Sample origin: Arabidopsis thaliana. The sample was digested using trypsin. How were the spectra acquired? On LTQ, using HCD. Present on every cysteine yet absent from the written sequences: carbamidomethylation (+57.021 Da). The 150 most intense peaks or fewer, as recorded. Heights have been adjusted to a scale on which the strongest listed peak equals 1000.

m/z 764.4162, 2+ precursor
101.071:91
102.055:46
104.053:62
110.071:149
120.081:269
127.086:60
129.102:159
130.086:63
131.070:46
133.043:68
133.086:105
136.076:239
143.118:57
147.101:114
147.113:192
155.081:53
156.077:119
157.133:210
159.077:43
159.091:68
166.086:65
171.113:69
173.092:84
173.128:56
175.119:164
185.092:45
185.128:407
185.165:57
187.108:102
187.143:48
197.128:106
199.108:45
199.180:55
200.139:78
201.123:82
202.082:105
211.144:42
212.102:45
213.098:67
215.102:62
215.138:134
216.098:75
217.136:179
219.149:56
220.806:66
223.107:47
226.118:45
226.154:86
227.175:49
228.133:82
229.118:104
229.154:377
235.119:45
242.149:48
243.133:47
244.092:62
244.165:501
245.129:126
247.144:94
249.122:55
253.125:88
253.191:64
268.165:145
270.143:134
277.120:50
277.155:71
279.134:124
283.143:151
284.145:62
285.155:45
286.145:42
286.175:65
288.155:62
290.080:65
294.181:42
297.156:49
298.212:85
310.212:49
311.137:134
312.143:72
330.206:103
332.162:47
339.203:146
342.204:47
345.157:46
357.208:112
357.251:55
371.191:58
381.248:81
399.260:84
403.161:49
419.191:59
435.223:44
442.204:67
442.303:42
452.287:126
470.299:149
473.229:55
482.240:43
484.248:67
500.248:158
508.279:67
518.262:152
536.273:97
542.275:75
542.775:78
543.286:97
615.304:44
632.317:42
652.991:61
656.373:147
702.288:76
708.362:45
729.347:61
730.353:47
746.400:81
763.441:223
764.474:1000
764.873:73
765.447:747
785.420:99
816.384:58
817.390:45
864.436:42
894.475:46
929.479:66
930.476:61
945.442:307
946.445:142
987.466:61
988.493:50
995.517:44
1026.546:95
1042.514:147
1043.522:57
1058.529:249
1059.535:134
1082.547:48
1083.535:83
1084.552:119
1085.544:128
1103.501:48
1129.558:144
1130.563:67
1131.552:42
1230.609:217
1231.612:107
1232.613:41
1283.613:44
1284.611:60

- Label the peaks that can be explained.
  147.113 → y1 +K
244.165 → y2 +P
357.251 → y3 +L
656.373 → y6 +GNQ
785.420 → y7 +E
945.442 → y8 +C
473.229 → y8++
1058.529 → y9 +L
1129.558 → y10 +A
1230.609 → y11 +T
185.128 → b2 +AL
298.212 → b3 +I
399.260 → b4 +T
470.299 → b5 +A
929.479 → b9
129.102 → y1-H2O
130.086 → y1-NH3
226.154 → y2-H2O
381.248 → b4-H2O
452.287 → b5-H2O
157.133 → a2
442.303 → a5
268.165 → internal ITA-H2O
286.175 → internal ITA
339.203 → internal QLP
345.157 → internal ALC
101.071 → imm Q
102.055 → imm E
133.043 → imm C(cam)
930.476 → b9 M+1
946.445 → y8 M+1
1059.535 → y9 M+1
1130.563 → y10 M+1
1231.612 → y11 M+1
1232.613 → y11 M+2

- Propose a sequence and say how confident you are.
  ALITALCEGNQLPK
Assignment confidence: 99%

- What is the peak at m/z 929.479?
  Identity of m/z 929.479: b9 - the first 9 residues (ALITALCEG), charge 1+.